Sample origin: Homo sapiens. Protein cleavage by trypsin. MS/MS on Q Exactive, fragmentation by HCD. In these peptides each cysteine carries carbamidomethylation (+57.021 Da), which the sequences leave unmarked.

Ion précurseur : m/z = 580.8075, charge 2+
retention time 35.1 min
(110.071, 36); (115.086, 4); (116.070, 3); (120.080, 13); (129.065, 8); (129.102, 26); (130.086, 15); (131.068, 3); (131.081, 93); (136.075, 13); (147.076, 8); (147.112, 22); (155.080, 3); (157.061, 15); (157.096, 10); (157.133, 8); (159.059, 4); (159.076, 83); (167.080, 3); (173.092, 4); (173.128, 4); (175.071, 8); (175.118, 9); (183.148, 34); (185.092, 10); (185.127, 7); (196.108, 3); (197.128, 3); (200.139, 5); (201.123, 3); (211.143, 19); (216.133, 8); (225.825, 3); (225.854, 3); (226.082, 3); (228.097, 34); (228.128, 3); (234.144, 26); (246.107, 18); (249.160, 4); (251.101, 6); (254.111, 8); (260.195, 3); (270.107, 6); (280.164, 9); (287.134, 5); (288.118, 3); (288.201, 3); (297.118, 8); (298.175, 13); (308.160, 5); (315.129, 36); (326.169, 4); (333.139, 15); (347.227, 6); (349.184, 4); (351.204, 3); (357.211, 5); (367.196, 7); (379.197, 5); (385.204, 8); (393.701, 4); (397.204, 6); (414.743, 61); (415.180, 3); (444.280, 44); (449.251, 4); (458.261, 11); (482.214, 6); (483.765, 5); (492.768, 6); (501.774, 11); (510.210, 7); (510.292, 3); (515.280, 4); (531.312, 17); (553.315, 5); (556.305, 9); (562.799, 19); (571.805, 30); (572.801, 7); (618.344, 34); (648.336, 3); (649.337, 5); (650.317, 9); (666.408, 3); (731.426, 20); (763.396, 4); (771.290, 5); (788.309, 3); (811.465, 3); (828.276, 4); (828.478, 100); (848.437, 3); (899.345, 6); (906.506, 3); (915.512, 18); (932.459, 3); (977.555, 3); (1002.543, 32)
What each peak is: y(1) = 147.112, y(2) = 234.144, y(3) = 347.227, y(4) = 444.280, y(5) = 531.312, y(6) = 618.344, y(7) = 731.426, y(8) = 828.478, y(8)^2+ = 414.743, y(9) = 915.512, y(9)^2+ = 458.261, y(10) = 1002.543, y(10)^2+ = 501.774, b(2) = 159.076, b(3) = 246.107, b(4) = 333.139, y(1)-H2O = 129.102, y(1)-NH3 = 130.086, y(2)-H2O = 216.133, y(7)-H2O^2+ = 357.211, y(9)-H2O^2+ = 449.251, y(10)-H2O^2+ = 492.768, b(3)-H2O = 228.097, b(4)-H2O = 315.129, a(2) = 131.081, p-H2O^2+ = 571.805, int SS-CO = 147.076, int SS-H2O = 157.061, int SP-CO = 157.096, int SP-H2O = 167.080, int LS-CO = 173.128, int SS = 175.071, int PL-CO = 183.148, int SP = 185.092, int LS = 201.123, int PL = 211.143, int SPL-H2O = 280.164, int SPL = 298.175, int SSPL = 385.204
Candidates:
#1 SASSPLSSPLSK (high, 99%)
Modified residues: none; Elemental formula: C49H85N13O19; Intensity explained: 73%; Bond coverage: 10 of 11; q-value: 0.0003; Protein: Chromatin-remodeling ATPase INO80 (INO80, Q9ULG1); Residues: 1509-1520; Protein's organism: Homo sapiens; Observed mass: 1159.600 Da; Peptide ends: one end was not made by the enzyme; Order not shown by the fragments: S1-A2